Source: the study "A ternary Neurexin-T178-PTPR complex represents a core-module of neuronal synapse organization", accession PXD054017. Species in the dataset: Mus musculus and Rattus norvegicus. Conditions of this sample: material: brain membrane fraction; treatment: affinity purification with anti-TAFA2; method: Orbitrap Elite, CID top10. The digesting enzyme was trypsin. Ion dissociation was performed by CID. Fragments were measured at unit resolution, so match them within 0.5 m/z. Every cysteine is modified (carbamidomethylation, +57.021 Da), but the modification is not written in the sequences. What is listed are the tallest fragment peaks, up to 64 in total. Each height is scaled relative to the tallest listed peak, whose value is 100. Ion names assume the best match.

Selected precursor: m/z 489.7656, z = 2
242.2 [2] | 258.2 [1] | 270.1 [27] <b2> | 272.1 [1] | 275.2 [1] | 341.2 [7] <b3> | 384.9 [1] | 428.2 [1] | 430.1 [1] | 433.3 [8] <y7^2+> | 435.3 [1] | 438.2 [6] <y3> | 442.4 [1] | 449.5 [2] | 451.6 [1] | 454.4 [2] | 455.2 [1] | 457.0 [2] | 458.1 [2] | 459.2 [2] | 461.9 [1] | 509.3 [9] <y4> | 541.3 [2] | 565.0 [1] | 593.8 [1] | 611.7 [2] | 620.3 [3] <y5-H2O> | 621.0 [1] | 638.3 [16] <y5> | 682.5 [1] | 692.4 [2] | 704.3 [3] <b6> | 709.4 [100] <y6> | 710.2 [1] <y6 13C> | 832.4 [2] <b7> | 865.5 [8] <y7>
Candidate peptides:
1. LK[Formyl]AEAYQK [fairly confident]
Modifications: formylation on K2 | Elemental formula: C44H71N11O14 | Theoretical neutral mass: 977.5182 Da | Precursor mass error: -1.6 ppm | Cleavages seen: 7 of 7 | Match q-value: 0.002 | Measured neutral mass: 977.517 Da | Stretches of unproven order: none